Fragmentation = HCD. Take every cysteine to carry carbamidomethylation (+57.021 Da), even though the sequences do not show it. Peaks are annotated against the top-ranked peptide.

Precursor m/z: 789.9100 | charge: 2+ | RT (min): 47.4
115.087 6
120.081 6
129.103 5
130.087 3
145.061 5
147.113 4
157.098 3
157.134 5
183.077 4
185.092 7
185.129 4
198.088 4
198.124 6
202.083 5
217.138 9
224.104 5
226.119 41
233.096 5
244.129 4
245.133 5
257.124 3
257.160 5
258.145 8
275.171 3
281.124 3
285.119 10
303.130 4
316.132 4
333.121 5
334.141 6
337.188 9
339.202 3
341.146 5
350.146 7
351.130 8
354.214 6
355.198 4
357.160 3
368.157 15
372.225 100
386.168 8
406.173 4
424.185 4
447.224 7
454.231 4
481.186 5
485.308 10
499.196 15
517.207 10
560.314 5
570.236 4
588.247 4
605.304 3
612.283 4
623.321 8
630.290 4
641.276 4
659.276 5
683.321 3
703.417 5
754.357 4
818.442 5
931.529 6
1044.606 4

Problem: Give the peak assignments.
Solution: 120.08 is imm(F), 129.10 is y1-H2O, 130.09 is y1-NH3, 145.06 is b2, 147.11 is y1, 157.13 is internal AI-CO, 185.13 is internal AI, 198.12 is internal PQ-CO, 202.08 is b3, 217.14 is internal MI-CO, 226.12 is internal PQ, 233.10 is internal TM, 245.13 is internal MI, 257.16 is y2-H2O, 258.15 is y2-NH3, 275.17 is y2, 285.12 is b4-H2O, 303.13 is b4, 316.13 is internal TTM-H2O, 334.14 is internal TTM, 339.20 is internal IPQ, 354.21 is y3-H2O, 355.20 is y3-NH3, 372.23 is y3, 386.17 is b5-H2O, 447.22 is internal TTMI, 485.31 is y4, 517.21 is b6-H2O, 630.29 is b7-H2O, 703.42 is y6, 818.44 is y7, 931.53 is y8, 1044.61 is y9

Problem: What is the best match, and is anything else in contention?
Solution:
1. SGGTTMIIDFAIPQK (prob. 0.90)

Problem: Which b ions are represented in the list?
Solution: b2, b3 and b4.

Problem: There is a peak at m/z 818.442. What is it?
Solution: The peak at m/z 818.442 is y7: the last 7 residues (DFAIPQK), charge 1+.